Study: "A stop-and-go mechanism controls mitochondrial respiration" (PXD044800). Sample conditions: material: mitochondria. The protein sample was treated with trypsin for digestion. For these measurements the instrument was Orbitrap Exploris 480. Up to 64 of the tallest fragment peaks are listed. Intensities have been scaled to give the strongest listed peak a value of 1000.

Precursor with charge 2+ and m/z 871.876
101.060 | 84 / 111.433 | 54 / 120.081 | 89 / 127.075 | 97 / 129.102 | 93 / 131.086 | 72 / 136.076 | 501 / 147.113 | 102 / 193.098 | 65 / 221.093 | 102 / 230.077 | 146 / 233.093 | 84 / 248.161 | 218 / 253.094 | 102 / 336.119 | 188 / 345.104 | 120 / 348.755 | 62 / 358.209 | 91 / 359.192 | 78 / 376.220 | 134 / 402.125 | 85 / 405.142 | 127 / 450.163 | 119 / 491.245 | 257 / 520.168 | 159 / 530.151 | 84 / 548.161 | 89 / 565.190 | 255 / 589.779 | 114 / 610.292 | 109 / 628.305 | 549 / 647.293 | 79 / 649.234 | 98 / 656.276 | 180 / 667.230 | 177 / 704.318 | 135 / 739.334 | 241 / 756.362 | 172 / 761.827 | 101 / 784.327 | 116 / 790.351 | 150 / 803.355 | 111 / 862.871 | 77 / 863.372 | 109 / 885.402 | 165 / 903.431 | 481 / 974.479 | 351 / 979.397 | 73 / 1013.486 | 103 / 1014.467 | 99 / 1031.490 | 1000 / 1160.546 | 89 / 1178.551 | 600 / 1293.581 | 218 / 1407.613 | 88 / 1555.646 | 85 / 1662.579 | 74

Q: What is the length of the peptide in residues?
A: 15 residues long.

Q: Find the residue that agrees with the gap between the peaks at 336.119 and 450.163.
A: gap=114.044; residue=asparagine (N); residue mass=114.043

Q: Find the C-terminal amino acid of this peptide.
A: It is lysine (K).

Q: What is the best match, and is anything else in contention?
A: YGDNDFGAFQHDQTK [99%]

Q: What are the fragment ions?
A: imm F = 120.08 | y1-H2O+ = 129.10 | imm Y = 136.08 | y1+ = 147.11 | a2+ = 193.10 | b2+ = 221.09 | int(DN) = 230.08 | y2+ = 248.16 | int(HD) = 253.09 | b3+ = 336.12 | int(DND) = 345.10 | y3-H2O+ = 358.21 | y3-NH3+ = 359.19 | y3+ = 376.22 | int(GDND) = 402.13 | b4+ = 450.16 | y4+ = 491.25 | b5-NH3+ = 548.16 | b5+ = 565.19 | y10++ = 589.78 | y5-H2O+ = 610.29 | y5+ = 628.31 | y11++ = 647.29 | y12++ = 704.32 | y6-NH3+ = 739.33 | y6+ = 756.36 | y13++ = 761.83 | y14++ = 790.35 | precursor-H2O++ = 862.87 | precursor-NH3++ = 863.37 | y7+ = 903.43 | y8+ = 974.48 | y9-H2O+ = 1013.49 | y9-NH3+ = 1014.47 | y9+ = 1031.49 | y10-H2O+ = 1160.55 | y10+ = 1178.55 | y11+ = 1293.58 | y12+ = 1407.61

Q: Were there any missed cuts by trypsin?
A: Count: 0.

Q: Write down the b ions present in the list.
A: b2, b3, b4 and b5.

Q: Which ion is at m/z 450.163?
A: At m/z 450.163 the ion is b4+, which denotes the first 4 residues (YGDN), charge 1+.

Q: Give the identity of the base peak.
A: m/z 1031.490 corresponds to y9+, i.e. the last 9 residues (GAFQHDQTK), charge 1+.